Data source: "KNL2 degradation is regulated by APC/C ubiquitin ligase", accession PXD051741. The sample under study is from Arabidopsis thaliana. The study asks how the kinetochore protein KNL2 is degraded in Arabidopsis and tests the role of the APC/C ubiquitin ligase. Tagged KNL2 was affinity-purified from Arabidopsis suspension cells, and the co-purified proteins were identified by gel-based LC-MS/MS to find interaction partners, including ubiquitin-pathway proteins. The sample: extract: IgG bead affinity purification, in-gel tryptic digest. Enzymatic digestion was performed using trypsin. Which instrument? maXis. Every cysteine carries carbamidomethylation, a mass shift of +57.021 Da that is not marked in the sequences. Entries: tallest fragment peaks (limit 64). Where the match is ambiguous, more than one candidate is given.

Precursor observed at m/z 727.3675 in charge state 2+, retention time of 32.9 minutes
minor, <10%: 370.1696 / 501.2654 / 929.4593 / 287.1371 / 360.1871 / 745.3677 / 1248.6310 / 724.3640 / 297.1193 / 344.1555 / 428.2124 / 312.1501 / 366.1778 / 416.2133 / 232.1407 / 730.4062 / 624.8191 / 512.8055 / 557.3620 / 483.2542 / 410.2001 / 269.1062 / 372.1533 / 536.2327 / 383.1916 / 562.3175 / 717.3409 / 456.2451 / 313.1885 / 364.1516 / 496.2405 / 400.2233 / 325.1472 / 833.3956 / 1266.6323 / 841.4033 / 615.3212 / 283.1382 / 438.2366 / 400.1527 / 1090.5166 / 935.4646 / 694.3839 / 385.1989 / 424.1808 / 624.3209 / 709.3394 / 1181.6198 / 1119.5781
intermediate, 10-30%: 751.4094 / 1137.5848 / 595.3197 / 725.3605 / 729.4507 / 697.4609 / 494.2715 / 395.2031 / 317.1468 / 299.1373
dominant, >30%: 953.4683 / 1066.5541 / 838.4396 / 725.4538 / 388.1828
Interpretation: TSQAIDSGVTVYGR - almost certain, 99%
Calculated mass: 1452.7209 Da
Explained intensity: 65%
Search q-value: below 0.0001
Residues the ladder does not order: T1-Q3, G13-R14
Identified fragments: y2 at 232.1407, int SQA at 287.1371, b3-18 at 299.1373, int QAI at 313.1885, b3 at 317.1468, a4 at 360.1871, b4-18 at 370.1696, b4 at 388.1828, y3 at 395.2031, int QAID at 428.2124, b5-18 at 483.2542, y4 at 494.2715, b5 at 501.2654, y5 at 595.3197, y12-18^2+ at 624.3209, y12-17^2+ at 624.8191, y6 at 694.3839, y7 at 751.4094, y8 at 838.4396, b9-18 at 841.4033, y9-18 at 935.4646, y9 at 953.4683, y10 at 1066.5541, y11-18 at 1119.5781, y11 at 1137.5848, y12-17 at 1248.6310